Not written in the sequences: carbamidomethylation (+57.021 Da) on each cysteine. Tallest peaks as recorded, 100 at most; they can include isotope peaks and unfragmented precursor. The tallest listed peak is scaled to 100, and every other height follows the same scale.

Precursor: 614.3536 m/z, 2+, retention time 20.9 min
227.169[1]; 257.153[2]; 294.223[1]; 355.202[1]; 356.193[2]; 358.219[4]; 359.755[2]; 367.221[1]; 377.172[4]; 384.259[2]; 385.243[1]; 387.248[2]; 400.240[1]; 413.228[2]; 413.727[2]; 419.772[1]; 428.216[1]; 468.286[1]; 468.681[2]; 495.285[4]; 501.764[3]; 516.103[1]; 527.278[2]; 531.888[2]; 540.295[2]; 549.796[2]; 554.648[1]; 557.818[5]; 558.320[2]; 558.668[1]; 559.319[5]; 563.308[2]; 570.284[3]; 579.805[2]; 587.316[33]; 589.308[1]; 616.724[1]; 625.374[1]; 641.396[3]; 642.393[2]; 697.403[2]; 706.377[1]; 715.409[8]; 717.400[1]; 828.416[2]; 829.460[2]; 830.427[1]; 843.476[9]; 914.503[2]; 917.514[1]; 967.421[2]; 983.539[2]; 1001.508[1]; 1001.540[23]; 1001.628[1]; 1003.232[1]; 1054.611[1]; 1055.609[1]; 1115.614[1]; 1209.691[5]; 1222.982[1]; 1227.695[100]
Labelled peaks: 377.172: y3, 385.243: b4, 413.228: y7-18^2+, 413.727: y7-17^2+, 495.285: b5-18, 557.818: y10^2+, 558.320: y10^2+ iso1, 570.284: y5-17, 587.316: y5, 641.396: b6, 642.393: b6 iso1, 697.403: y6-18, 715.409: y6, 843.476: y7, 914.503: y8, 983.539: y9-18, 1001.540: y9
Candidate: LLSAQKPLSDR
Assignment confidence: almost certain
PTMs: none | Chemical formula: C53H94N16O17 | Calculated mass: 1226.6983 Da | Mass error: -4.6 ppm | Explained intensity: 39% | Bond coverage: 7 of 10 | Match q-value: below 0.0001 | Source protein: Tryptophan 2,3-dioxygenase (kynA, Q9A4E8) | Measured neutral mass: 1226.693 Da

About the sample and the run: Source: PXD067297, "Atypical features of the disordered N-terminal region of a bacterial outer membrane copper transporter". Organism(s): Caulobacter vibrioides NA1000. The sample: strain: NA1000; medium: PYE. Protease for the digest: trypsin. Measured on timsTOF Pro.